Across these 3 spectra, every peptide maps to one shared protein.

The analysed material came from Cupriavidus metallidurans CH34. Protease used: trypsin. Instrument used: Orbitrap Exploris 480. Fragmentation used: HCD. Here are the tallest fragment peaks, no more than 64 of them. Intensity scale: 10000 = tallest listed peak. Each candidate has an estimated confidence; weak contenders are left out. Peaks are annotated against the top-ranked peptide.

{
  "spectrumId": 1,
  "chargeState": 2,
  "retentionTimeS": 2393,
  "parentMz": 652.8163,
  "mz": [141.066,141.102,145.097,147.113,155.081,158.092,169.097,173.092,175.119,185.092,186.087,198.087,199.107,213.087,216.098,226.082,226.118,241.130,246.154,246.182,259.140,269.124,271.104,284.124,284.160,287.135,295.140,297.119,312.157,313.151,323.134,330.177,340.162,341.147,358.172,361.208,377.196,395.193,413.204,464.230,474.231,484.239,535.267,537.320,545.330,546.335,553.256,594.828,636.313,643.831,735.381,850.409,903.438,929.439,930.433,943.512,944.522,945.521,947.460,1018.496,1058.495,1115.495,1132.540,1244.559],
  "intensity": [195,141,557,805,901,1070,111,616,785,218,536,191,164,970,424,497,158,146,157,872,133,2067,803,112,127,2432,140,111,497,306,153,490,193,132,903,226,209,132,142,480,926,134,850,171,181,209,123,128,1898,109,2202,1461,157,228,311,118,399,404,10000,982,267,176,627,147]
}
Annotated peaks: 175.12 = y1 | 246.15 = y2 | 377.20 = y3 | 464.23 = y4 | 535.27 = y5 | 636.31 = y6 | 735.38 = y7 | 850.41 = y8 | 947.46 = y9 | 474.23 = y9^2 | 1018.50 = y10 | 1132.54 = y11 | 173.09 = b2 | 287.14 = b3 | 358.17 = b4 | 158.09 = y1-17 | 930.43 = y9-17 | 155.08 = b2-18 | 269.12 = b3-18 | 340.16 = b4-18 | 341.15 = b4-17 | 145.10 = a2 | 259.14 = a3 | 330.18 = a4 | 141.10 = internal-AP-28 | 169.10 = internal-AP | 185.09 = internal-PD-28 | 186.09 = internal-NA | 198.09 = internal-TN-18 | 213.09 = internal-PD | 216.10 = internal-TN | 284.12 = internal-APD | 312.16 = internal-PDV | 413.20 = internal-PDVT | 484.24 = internal-PDVTA
Best hit: ATNAPDVTASMAR - 0.99

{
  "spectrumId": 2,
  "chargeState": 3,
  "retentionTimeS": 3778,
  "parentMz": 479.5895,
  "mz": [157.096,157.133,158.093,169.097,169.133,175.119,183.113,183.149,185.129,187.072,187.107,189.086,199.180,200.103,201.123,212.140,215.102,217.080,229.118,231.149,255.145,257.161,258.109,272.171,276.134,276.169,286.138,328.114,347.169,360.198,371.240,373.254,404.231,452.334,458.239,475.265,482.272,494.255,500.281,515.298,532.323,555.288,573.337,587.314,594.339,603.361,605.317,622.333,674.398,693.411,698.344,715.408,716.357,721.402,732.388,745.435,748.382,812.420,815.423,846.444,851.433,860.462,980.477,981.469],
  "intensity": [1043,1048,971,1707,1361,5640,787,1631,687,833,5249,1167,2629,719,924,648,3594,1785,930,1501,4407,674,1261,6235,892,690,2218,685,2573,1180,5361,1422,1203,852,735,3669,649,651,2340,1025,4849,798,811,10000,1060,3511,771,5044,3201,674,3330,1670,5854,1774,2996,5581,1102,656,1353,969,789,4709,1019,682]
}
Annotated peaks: 175.12 = y1 | 272.17 = y2 | 371.24 = y3 | 500.28 = y4 | 587.31 = y5 | 716.36 = y6 | 815.42 = y7 | 276.17 = b2 | 404.23 = b3 | 475.27 = b4 | 622.33 = b5 | 721.40 = b6 | 158.09 = y1-17 | 255.15 = y2-17 | 482.27 = y4-18 | 698.34 = y6-18 | 458.24 = b4-17 | 594.34 = a5 | 693.41 = a6 | 189.09 = internal-ES-28 | 200.10 = internal-QA | 201.12 = internal-VE-28 | 217.08 = internal-ES | 229.12 = internal-VE | 276.13 = internal-FQ | 347.17 = internal-FQA
Best hit: KFQAFVESEVPR - 0.99
Likely also present: VDAAAPLFR/2 at m/z 480.27, with 215.10 = b2 | 286.14 = b3 | 532.32 = y4 | 603.36 = y5 | 674.40 = y6 | 745.44 = y7 | 860.46 = y8

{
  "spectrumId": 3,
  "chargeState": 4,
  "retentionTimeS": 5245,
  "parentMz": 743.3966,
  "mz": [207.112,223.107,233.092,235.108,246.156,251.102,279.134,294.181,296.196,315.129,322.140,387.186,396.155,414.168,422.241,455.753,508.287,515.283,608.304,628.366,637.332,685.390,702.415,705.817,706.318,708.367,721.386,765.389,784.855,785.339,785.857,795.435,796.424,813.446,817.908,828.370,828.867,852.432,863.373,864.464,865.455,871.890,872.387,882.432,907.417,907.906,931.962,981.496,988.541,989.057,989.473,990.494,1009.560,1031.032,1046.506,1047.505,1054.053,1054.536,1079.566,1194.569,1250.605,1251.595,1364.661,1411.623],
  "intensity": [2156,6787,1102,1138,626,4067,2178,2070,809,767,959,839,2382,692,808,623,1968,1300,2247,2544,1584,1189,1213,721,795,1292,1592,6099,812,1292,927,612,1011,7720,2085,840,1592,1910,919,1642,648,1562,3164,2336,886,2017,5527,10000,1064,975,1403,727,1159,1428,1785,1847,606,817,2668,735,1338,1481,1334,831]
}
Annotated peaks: 246.16 = y2 | 508.29 = y4 | 637.33 = y5 | 708.37 = y6 | 765.39 = y7 | 864.46 = y8 | 1364.66 = y14 | 817.91 = y16^2 | 882.43 = y17^2 | 931.96 = y18^2 | 981.50 = y19^2 | 1031.03 = y20^2 | 1079.57 = y21^2 | 515.28 = b5 | 628.37 = b6 | 685.39 = b7 | 813.45 = b8 | 455.75 = b9^2 | 1009.56 = b10 | 1054.05 = b21^2 | 795.44 = b8-18 | 796.42 = b8-17 | 296.20 = internal-PVV | 387.19 = internal-LSDA
Best hit: KLSDALGQPVVVENRPGASGMVGAEYVAR - 0.90
Likely also present: YSYASSGTC[+57.0215]GFGHMLGEQFK/3 at m/z 742.99, with 251.10 = b2 | 294.18 = y2 | 414.17 = b3 | 422.24 = y3 | 608.30 = y5 | 721.39 = y6 | 852.43 = y7 | 1046.51 = y9 | 1250.61 = y11

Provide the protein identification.
Extra-cytoplasmic solute receptor (bug, Q1LDG7).

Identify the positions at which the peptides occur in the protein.
KLSDALGQPVVVENRPGASGMVGAEYVAR (57-85), ATNAPDVTASMAR (279-291), KFQAFVESEVPR (303-314).

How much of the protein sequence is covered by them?
Together they cover 54 out of 327 residues (17%).